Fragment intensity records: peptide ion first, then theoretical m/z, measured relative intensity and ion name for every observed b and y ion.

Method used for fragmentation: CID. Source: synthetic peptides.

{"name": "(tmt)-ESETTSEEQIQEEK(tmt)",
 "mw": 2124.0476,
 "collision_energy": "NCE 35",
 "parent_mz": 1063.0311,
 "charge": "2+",
 "mz_array": [359.21, 376.28, 446.24, 505.32, 575.29, 634.36, 676.34, 762.42, 777.38, 864.41, 875.50, 883.93, 993.46, 1003.56, 1122.50, 1132.60, 1250.56, 1261.65, 1348.68, 1363.64, 1449.73, 1491.70, 1550.77, 1620.74, 1679.82, 1749.79, 1766.85],
 "intensity_array": [20.0, 52.0, 20.0, 36.0, 56.0, 48.0, 52.0, 80.0, 44.0, 24.0, 68.0, 4.0, 72.0, 64.0, 84.0, 72.0, 100.0, 40.0, 64.0, 76.0, 44.0, 48.0, 56.0, 44.0, 12.0, 52.0, 40.0],
 "ion": ["b1", "y1", "b2", "y2", "b3", "y3", "b4", "y4", "b5", "b6", "y5", "y13^2", "b7", "y6", "b8", "y7", "b9", "y8", "y9", "b10", "y10", "b11", "y11", "b12", "y12", "b13", "y13"]}

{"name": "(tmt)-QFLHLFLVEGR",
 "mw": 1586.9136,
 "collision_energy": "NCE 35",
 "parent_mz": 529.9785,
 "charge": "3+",
 "mz_array": [230.63, 232.14, 358.23, 361.18, 378.22, 417.25, 434.77, 460.25, 485.78, 505.30, 508.30, 564.84, 573.34, 614.38, 615.85, 618.38, 678.90, 707.41, 720.40, 755.44, 833.49, 868.52, 970.55],
 "intensity_array": [1.0, 16.0, 2.0, 6.0, 100.0, 3.0, 47.0, 25.0, 10.0, 11.0, 42.0, 34.0, 40.0, 10.0, 2.0, 57.0, 27.0, 2.0, 77.0, 17.0, 30.0, 2.0, 2.0],
 "ion": ["y4^2", "y2", "b1", "y3", "b4^2", "y7^2", "b5^2", "y4", "y8^2", "b2", "b6^2", "b7^2", "y5", "b8^2", "y10^2", "b3", "b9^2", "b10^2", "y6", "b4", "y7", "b5", "y8"]}

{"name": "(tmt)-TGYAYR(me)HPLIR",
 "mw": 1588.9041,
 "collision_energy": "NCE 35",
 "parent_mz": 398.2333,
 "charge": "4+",
 "mz_array": [175.12, 249.67, 288.20, 323.53, 347.21, 364.86, 388.24, 401.29, 420.57, 434.91, 478.26, 484.79, 498.34, 520.31, 546.79, 551.30, 622.34, 785.40],
 "intensity_array": [4.0, 70.0, 19.0, 2.0, 4.0, 12.0, 9.0, 8.0, 2.0, 1.0, 19.0, 17.0, 12.0, 12.0, 100.0, 7.0, 2.0, 1.0],
 "ion": ["y1", "y4^2", "y2", "y7^3", "y8^3", "b7^3", "b2", "y3", "y10^3", "b9^3", "b6^2", "y7^2", "y4", "y8^2", "b7^2", "b3", "b4", "b5"]}

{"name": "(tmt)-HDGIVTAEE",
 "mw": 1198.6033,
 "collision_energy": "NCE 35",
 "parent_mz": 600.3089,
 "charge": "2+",
 "mz_array": [277.10, 326.68, 348.14, 367.23, 376.22, 426.74, 449.19, 462.26, 482.26, 526.78, 539.28, 548.26, 652.36, 718.36, 751.43, 852.48, 923.51, 1052.56],
 "intensity_array": [5.0, 2.0, 4.0, 2.0, 5.0, 9.0, 10.0, 13.0, 4.0, 100.0, 2.0, 6.0, 15.0, 2.0, 34.0, 12.0, 17.0, 2.0],
 "ion": ["y2", "b4^2", "y3", "b1", "b5^2", "b6^2", "y4", "b7^2", "b2", "b8^2", "b3", "y5", "b4", "y7", "b5", "b6", "b7", "b8"]}

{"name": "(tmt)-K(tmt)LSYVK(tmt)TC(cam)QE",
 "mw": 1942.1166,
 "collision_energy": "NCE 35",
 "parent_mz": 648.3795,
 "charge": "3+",
 "mz_array": [276.12, 294.22, 350.76, 394.28, 436.15, 475.81, 525.34, 537.20, 587.43, 700.51, 703.97, 754.49, 787.54, 834.51, 894.46, 898.54, 950.61, 993.52, 1049.68, 1156.59, 1243.62, 1356.70],
 "intensity_array": [2.0, 7.0, 4.0, 21.0, 2.0, 24.0, 12.0, 2.0, 4.0, 2.0, 34.0, 13.0, 2.0, 12.0, 100.0, 4.0, 2.0, 7.0, 3.0, 5.0, 3.0, 3.0],
 "ion": ["y2", "b1^2", "b2^2", "b3^2", "y3", "b4^2", "b5^2", "y4", "b1", "b2", "b6^2", "b7^2", "b3", "b8^2", "y5", "b9^2", "b4", "y6", "b5", "y7", "y8", "y9"]}

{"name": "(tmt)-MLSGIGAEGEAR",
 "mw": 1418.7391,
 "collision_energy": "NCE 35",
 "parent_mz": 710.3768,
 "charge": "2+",
 "mz_array": [246.16, 361.21, 375.20, 430.22, 432.22, 474.29, 561.33, 618.35, 632.30, 689.32, 731.43, 788.45, 802.41, 859.49, 946.46, 988.53, 1045.55, 1059.54, 1174.60, 1245.63],
 "intensity_array": [67.0, 75.0, 2.0, 8.0, 54.0, 51.0, 45.0, 45.0, 8.0, 63.0, 57.0, 26.0, 13.0, 71.0, 69.0, 76.0, 13.0, 73.0, 100.0, 24.0],
 "ion": ["y2", "b1", "y3", "y9^2", "y4", "b2", "b3", "b4", "y6", "y7", "b5", "b6", "y8", "b7", "y10", "b8", "b9", "y11", "b10", "b11"]}

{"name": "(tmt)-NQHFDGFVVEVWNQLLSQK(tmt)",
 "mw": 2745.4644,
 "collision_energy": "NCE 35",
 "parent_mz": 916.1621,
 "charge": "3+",
 "mz_array": [344.21, 376.28, 378.70, 464.73, 472.27, 473.30, 504.33, 530.32, 538.26, 587.80, 591.37, 609.33, 623.36, 637.33, 672.90, 701.85, 704.45, 737.42, 751.39, 756.40, 786.95, 817.53, 836.49, 844.43, 871.43, 901.45, 910.02, 928.45, 938.53, 945.59, 965.48, 996.04, 1022.02, 1059.64, 1069.58, 1075.52, 1078.56, 1122.08, 1138.11, 1174.58, 1186.11, 1202.14, 1245.72, 1273.65, 1344.78, 1402.70, 1473.83, 1501.76, 1572.89],
 "intensity_array": [2.0, 46.0, 1.0, 4.0, 2.0, 4.0, 17.0, 2.0, 11.0, 11.0, 54.0, 7.0, 7.0, 11.0, 14.0, 36.0, 40.0, 15.0, 49.0, 4.0, 10.0, 25.0, 8.0, 22.0, 11.0, 25.0, 2.0, 5.0, 2.0, 13.0, 36.0, 9.0, 60.0, 16.0, 3.0, 2.0, 100.0, 31.0, 4.0, 5.0, 51.0, 3.0, 15.0, 5.0, 5.0, 3.0, 2.0, 4.0, 1.0],
 "ion": ["b1", "y1", "b4^2", "b6^2", "b2", "y6^2", "y2", "y7^2", "b7^2", "b8^2", "y3", "b3", "y8^2", "b9^2", "y9^2", "b10^2", "y4", "y10^2", "b11^2", "b4", "y11^2", "y5", "y12^2", "b12^2", "b5", "b13^2", "y13^2", "b6", "y14^2", "y6", "b14^2", "y15^2", "b15^2", "y7", "y16^2", "b7", "b16^2", "b17^2", "y17^2", "b8", "b18^2", "y18^2", "y8", "b9", "y9", "b10", "y10", "b11", "y11"]}

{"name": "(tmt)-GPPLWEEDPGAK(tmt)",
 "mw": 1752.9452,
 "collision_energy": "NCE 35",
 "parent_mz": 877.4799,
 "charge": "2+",
 "mz_array": [287.19, 376.28, 447.31, 504.33, 594.38, 601.39, 716.41, 734.39, 780.46, 845.46, 909.50, 974.50, 1038.55, 1153.57, 1160.58, 1370.72, 1378.68, 1467.77],
 "intensity_array": [1.0, 4.0, 4.0, 2.0, 4.0, 100.0, 3.0, 16.0, 4.0, 4.0, 5.0, 3.0, 5.0, 87.0, 3.0, 1.0, 2.0, 2.0],
 "ion": ["b1", "y1", "y2", "y3", "b4", "y4", "y5", "y11^2", "b5", "y6", "b6", "y7", "b7", "b8", "y8", "y10", "b11", "y11"]}

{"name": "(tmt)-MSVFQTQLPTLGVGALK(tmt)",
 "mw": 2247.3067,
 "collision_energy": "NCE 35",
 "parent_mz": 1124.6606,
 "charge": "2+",
 "mz_array": [361.21, 376.28, 448.24, 489.36, 547.31, 560.40, 617.42, 694.38, 716.49, 773.51, 822.44, 886.59, 923.49, 987.64, 1051.54, 1084.69, 1164.63, 1197.78, 1325.84, 1362.73, 1426.88, 1475.81, 1532.83, 1554.94, 1631.90, 1688.92, 1702.01, 1759.96, 1801.08, 1873.05, 1888.11],
 "intensity_array": [3.0, 7.0, 6.0, 6.0, 10.0, 3.0, 16.0, 12.0, 4.0, 26.0, 20.0, 8.0, 12.0, 4.0, 41.0, 100.0, 61.0, 22.0, 8.0, 4.0, 13.0, 8.0, 3.0, 5.0, 6.0, 1.0, 8.0, 2.0, 1.0, 3.0, 2.0],
 "ion": ["b1", "y1", "b2", "y2", "b3", "y3", "y4", "b4", "y5", "y6", "b5", "y7", "b6", "y8", "b7", "y9", "b8", "y10", "y11", "b10", "y12", "b11", "b12", "y13", "b13", "b14", "y14", "b15", "y15", "b16", "y16"]}

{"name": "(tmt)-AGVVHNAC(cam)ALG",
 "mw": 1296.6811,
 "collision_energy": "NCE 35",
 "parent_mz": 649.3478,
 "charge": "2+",
 "mz_array": [347.22, 404.24, 420.19, 439.76, 457.30, 519.77, 555.29, 605.27, 611.83, 693.42, 742.33, 807.47, 841.40, 878.50],
 "intensity_array": [3.0, 11.0, 1.0, 23.0, 3.0, 35.0, 100.0, 4.0, 28.0, 8.0, 3.0, 4.0, 1.0, 8.0],
 "ion": ["b5^2", "b6^2", "y4", "b7^2", "b3", "b8^2", "b9^2", "y6", "b10^2", "b5", "y7", "b6", "y8", "b7"]}

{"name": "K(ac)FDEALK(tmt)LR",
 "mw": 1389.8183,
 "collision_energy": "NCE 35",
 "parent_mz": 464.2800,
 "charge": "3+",
 "mz_array": [175.12, 288.20, 318.18, 323.23, 379.78, 415.29, 433.21, 479.82, 537.33, 552.32, 562.25, 608.86, 610.86],
 "intensity_array": [1.0, 1.0, 6.0, 4.0, 4.0, 7.0, 3.0, 10.0, 100.0, 2.0, 4.0, 1.0, 34.0],
 "ion": ["y1", "y2", "b2", "y3^2", "y4^2", "y5^2", "b3", "y6^2", "y7^2", "b7^2", "b4", "b8^2", "y8^2"]}

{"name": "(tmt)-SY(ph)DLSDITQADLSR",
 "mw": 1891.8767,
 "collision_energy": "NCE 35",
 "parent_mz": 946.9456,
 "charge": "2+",
 "mz_array": [317.20, 375.24, 490.26, 560.23, 561.30, 667.33, 675.26, 689.36, 788.34, 790.41, 875.37, 903.49, 990.40, 1018.52, 1103.49, 1105.55, 1204.53, 1218.63, 1332.59, 1333.66, 1403.63, 1518.66, 1576.69, 1631.74, 1718.77],
 "intensity_array": [3.0, 31.0, 8.0, 4.0, 12.0, 1.0, 88.0, 12.0, 21.0, 31.0, 14.0, 100.0, 85.0, 12.0, 27.0, 23.0, 3.0, 78.0, 8.0, 6.0, 9.0, 35.0, 3.0, 5.0, 4.0],
 "ion": ["b1", "y3", "y4", "b2", "y5", "y12^2", "b3", "y6", "b4", "y7", "b5", "y8", "b6", "y9", "b7", "y10", "b8", "y11", "b9", "y12", "b10", "b11", "y13", "b12", "b13"]}